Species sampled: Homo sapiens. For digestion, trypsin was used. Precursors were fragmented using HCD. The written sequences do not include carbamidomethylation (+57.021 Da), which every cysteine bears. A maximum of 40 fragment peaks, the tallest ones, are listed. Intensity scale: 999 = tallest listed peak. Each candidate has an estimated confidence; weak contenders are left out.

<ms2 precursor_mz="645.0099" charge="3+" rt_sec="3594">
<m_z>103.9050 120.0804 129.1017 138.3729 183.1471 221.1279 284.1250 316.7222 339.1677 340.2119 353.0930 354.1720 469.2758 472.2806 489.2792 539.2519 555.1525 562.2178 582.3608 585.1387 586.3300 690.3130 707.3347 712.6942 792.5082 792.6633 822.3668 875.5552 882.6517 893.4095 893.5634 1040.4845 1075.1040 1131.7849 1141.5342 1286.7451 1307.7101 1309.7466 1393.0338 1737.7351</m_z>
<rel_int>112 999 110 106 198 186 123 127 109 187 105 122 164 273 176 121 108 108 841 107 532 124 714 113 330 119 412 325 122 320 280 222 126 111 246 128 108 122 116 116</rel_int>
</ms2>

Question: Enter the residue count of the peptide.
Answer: Residues: 17.

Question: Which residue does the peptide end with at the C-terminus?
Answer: Residue: lysine (K).

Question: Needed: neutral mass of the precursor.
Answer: Evaluating 3 × (m/z − 1.00728) gives 1932.008 Da.

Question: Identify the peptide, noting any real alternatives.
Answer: [+42.0106]-KQGLLPLTFADPADYNK (0.99)

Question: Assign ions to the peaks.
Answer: immonium F 120.0804, y1-H2O 129.1017, int(ADP) 284.1250, b3-NH3 339.1677, b6 2+ 340.2119, y6 2+ 354.1720, b4 469.2758, y4 539.2519, b5 582.3608, y6-NH3 690.3130, y6 707.3347, b7 792.5082, y7 822.3668, y8 893.4095, y9 1040.4845, y10 1141.5342

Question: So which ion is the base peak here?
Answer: Peak m/z 120.0804 -> immonium F: the immonium ion of phenylalanine.

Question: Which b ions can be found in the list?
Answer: b4, b5, b6 and b7.

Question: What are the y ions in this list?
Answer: y4, y6, y7, y8, y9 and y10.

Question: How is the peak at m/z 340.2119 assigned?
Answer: At m/z 340.2119: b6 2+, corresponding to the first 6 residues (KQGLLP), charge 2+.